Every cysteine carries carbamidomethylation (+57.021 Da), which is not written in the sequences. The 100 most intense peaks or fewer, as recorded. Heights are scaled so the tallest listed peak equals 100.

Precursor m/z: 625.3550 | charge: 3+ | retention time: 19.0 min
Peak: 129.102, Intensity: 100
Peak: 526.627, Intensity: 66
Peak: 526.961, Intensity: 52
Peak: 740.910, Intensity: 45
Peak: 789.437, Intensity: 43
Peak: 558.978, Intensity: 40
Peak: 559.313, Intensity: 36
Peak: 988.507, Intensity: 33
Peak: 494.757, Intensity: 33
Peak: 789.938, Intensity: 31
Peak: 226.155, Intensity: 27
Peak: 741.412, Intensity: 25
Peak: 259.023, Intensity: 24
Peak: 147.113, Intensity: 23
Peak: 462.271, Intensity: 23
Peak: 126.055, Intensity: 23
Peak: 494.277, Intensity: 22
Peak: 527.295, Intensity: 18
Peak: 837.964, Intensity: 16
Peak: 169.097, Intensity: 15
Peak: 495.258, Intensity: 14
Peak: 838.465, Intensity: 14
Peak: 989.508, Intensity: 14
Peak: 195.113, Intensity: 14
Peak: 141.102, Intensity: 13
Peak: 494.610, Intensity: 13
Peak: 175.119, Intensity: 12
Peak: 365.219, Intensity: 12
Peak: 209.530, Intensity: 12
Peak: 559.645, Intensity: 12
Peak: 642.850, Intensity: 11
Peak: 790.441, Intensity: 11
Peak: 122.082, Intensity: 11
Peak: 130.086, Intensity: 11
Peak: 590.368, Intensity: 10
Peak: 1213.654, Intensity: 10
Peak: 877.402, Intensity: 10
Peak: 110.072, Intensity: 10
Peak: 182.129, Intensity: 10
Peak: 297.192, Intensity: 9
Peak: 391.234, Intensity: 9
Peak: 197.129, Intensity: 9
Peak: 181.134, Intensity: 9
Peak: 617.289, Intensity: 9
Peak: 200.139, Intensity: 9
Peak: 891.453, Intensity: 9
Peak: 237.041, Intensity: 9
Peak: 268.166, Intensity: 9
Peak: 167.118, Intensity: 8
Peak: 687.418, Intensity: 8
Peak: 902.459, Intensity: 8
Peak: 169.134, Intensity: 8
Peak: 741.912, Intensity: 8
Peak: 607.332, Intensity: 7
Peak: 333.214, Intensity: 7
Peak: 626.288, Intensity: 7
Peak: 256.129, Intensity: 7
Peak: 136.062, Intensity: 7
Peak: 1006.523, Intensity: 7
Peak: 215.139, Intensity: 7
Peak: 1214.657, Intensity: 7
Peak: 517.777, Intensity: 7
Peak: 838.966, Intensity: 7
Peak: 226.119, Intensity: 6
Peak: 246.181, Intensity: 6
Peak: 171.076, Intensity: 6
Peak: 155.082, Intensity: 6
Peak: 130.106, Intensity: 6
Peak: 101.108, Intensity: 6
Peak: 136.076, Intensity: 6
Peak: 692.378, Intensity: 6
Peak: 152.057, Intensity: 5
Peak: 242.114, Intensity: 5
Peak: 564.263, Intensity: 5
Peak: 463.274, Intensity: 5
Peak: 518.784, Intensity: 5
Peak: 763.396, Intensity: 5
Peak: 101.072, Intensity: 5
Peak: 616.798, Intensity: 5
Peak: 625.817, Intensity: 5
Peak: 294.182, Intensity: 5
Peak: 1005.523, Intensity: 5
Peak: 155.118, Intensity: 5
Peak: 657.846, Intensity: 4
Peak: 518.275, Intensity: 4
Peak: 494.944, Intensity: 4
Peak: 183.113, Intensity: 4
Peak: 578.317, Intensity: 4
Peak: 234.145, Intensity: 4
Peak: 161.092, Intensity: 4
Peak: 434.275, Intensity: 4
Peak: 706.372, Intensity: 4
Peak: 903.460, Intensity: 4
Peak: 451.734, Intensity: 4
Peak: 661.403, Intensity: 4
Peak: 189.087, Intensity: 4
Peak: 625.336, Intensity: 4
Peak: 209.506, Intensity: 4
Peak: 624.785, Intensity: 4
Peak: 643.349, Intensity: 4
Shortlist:
- KAPPPVAPKPGAANSSASVK	0.99
Mods: none
Elemental formula: C83H140N24O25
Monoisotopic mass: 1873.0421 Da
Backbone bonds with an ion: 12 of 19
Stretches of unproven order: K1-A2, P5-V6, P8-K9, G11-A12, A13-N14, S15-A17
Fragment annotation:
- a1, 101.108
- y1-H2O, 129.102
- y1-NH3, 130.086
- y1-H2O iso1, 130.106
- y1, 147.113
- b2-H2O, 182.129
- b2-NH3, 183.113
- b2, 200.139
- int. PGA, 226.119
- y2, 246.181
- int. PVA, 268.166
- int. PPV, 294.182
- b3, 297.192
- y3, 333.214
- int. PPVA, 365.219
- int. PPPV, 391.234
- int. PPPVA, 462.271
- int. PPPVA iso1, 463.274
- y11++, 494.757
- y11++ iso1, 495.258
- y17+++, 526.627
- y17+++ iso1, 526.961
- y17+++ iso2, 527.295
- y18+++, 558.978
- y18+++ iso1, 559.313
- y18+++ iso2, 559.645
- y6, 578.317
- b6, 590.368
- y13++, 607.332
- y14++, 642.850
- y14++ iso1, 643.349
- b7, 661.403
- y16++, 740.910
- y16++ iso1, 741.412
- y16++ iso2, 741.912
- y8, 763.396
- y17++, 789.437
- y17++ iso1, 789.938
- y17++ iso2, 790.441
- y18++, 837.964
- y18++ iso1, 838.465
- y18++ iso2, 838.966
- y10, 891.453
- y11, 988.507
- y11 iso1, 989.508
- y13, 1213.654
- y13 iso1, 1214.657

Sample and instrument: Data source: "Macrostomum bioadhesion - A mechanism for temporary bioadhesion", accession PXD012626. The sample comes from Macrostomum lignano. The study identifies the proteins behind temporary adhesion in the flatworm Macrostomum lignano. Adhesive footprints from intact and tail-amputated worms, deglycosylated tail tissue, and lectin PNA pull-downs with blocked-lectin controls were analysed by LC-MS/MS after digestion with different proteases. The sample: strain: DV1. The proteins underwent trypsin digestion. MS/MS on Q Exactive, fragmentation by HCD.